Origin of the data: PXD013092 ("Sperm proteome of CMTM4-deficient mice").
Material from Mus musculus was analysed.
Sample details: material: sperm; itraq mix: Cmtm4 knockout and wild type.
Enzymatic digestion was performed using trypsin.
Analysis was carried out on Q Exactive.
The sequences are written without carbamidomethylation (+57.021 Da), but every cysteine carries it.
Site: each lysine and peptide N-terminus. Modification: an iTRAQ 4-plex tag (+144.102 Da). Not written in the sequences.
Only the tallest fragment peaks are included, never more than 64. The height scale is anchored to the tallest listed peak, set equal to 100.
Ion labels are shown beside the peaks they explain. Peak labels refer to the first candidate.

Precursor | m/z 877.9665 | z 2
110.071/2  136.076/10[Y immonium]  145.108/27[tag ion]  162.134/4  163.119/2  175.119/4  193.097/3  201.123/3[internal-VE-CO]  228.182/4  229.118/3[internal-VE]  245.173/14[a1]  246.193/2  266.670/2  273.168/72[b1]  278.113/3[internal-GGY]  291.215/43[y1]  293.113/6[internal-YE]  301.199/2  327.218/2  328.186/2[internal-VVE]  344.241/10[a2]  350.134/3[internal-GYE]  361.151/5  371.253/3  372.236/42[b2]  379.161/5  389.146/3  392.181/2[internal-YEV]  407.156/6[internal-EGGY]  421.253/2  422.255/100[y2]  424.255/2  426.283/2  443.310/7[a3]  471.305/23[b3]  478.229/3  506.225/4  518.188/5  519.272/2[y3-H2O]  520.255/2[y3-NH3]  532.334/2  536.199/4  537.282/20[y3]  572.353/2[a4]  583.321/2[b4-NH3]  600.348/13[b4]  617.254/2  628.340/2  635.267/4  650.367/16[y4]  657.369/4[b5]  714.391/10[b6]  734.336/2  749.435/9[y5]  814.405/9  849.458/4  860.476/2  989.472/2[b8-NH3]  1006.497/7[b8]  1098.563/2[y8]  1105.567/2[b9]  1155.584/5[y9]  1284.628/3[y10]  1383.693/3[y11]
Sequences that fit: {"QVVEGGYEVLN[Deamidated]MK": 0.99}
Modifications: deamidation on N11; Molecular formula: C72[13C]6H127N17[15N]2O24S; Precursor error: +1.2 ppm; Source protein: L-lactate dehydrogenase C chain (Ldhc, P00342); Residues: 233-245; Precursor neutral mass: 1753.918 Da; Residues the ladder does not order: Y7-E8